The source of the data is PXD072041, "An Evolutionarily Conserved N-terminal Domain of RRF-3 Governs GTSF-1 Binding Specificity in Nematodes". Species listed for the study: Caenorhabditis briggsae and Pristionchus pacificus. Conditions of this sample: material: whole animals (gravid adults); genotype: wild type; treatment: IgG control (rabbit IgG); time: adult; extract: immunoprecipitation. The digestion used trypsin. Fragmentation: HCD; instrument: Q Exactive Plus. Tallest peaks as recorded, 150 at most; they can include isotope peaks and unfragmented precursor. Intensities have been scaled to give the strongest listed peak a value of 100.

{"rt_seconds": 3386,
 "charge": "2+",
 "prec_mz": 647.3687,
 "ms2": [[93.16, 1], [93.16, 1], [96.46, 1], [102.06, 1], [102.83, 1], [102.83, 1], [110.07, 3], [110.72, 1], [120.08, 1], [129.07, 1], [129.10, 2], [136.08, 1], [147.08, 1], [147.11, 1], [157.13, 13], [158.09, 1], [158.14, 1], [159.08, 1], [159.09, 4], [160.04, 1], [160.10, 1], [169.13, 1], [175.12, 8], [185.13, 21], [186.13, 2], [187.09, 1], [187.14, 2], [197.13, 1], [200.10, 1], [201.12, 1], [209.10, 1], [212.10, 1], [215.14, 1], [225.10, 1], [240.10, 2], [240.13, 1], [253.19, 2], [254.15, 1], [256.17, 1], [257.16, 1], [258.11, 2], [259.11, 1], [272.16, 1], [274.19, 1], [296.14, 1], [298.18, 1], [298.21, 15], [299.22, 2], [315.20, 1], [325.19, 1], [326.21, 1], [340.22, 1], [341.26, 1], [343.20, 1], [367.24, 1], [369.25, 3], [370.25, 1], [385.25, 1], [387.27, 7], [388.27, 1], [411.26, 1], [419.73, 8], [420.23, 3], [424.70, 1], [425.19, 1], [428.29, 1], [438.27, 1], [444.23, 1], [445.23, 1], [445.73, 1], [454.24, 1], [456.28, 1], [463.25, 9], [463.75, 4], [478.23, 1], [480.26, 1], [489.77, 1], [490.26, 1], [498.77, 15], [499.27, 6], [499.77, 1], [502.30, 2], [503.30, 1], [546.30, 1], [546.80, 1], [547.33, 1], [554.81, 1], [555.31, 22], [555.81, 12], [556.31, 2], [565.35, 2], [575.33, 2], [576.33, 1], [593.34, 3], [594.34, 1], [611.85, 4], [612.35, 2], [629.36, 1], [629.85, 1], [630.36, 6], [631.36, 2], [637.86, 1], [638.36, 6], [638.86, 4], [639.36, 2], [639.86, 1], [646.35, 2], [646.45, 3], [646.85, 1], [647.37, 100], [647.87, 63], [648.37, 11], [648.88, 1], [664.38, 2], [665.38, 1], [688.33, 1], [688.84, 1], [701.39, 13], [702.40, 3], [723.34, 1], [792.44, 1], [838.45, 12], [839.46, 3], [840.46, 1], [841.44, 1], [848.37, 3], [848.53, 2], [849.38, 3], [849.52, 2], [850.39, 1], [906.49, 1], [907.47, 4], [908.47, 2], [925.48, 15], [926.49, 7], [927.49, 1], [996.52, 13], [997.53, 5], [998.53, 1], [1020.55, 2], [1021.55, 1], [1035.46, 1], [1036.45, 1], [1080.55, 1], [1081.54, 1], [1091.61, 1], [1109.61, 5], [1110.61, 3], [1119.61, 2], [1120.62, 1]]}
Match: ALLASHAQDLVR
Certainty: almost certain, 99%
Modified residues: none | Precursor mass error: +2.1 ppm | Bonds covered: 11 of 11 | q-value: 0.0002 | Source protein: Cle-1 (WBGene00096046, A0A2A6CIR4) | Neutral mass: 1292.723 Da | Order not shown by the fragments: none
Peak labels: 110.07 -> Imm-H; 157.13 -> a2; 158.09 -> y1-NH3; 158.14 -> a2 iso1; 159.08 -> internal AS; 175.12 -> y1; 185.13 -> b2; 186.13 -> b2 iso1; 200.10 -> internal AQ; 209.10 -> internal HA; 225.10 -> internal SH; 254.15 -> internal LAS-H2O; 257.16 -> y2-NH3; 272.16 -> internal LAS; 274.19 -> y2; 296.14 -> internal ASH; 298.21 -> b3; 299.22 -> b3 iso1; 341.26 -> a4; 369.25 -> b4; 370.25 -> b4 iso1; 385.25 -> internal LLAS; 387.27 -> y3; 388.27 -> y3 iso1; 419.73 -> y7^2; 420.23 -> y7^2 iso1; 428.29 -> a5; 438.27 -> b5-H2O; 454.24 -> b9^2; 456.28 -> b5; 463.25 -> y8^2; 463.75 -> y8^2 iso1; 490.26 -> y9-NH3^2; 498.77 -> y9^2; 499.27 -> y9^2 iso1; 499.77 -> y9^2 iso2; 502.30 -> y4; 503.30 -> y4 iso1; 546.30 -> y10-H2O^2; 546.80 -> y10-H2O^2 iso1; 555.31 -> y10^2; 555.81 -> y10^2 iso1; 556.31 -> y10^2 iso2; 565.35 -> a6; 575.33 -> b6-H2O; 576.33 -> b6-H2O iso1; 593.34 -> b6; 594.34 -> b6 iso1; 611.85 -> y11^2; 612.35 -> y11^2 iso1; 630.36 -> y5; 631.36 -> y5 iso1; 638.36 -> parent-H2O^2; 638.86 -> parent-H2O^2 iso1; 639.36 -> parent-H2O^2 iso2; 639.86 -> parent-H2O^2 iso3; 647.37 -> parent^2; 647.87 -> parent^2 iso1; 648.37 -> parent^2 iso2; 648.88 -> parent^2 iso3; 664.38 -> b7; 665.38 -> b7 iso1; 701.39 -> y6; 702.40 -> y6 iso1; 792.44 -> b8; 838.45 -> y7; 839.46 -> y7 iso1; 840.46 -> y7 iso2; 907.47 -> b9; 908.47 -> b9 iso1; 925.48 -> y8; 926.49 -> y8 iso1; 927.49 -> y8 iso2; 996.52 -> y9; 997.53 -> y9 iso1; 998.53 -> y9 iso2; 1020.55 -> b10; 1021.55 -> b10 iso1; 1109.61 -> y10; 1110.61 -> y10 iso1; 1119.61 -> b11; 1120.62 -> b11 iso1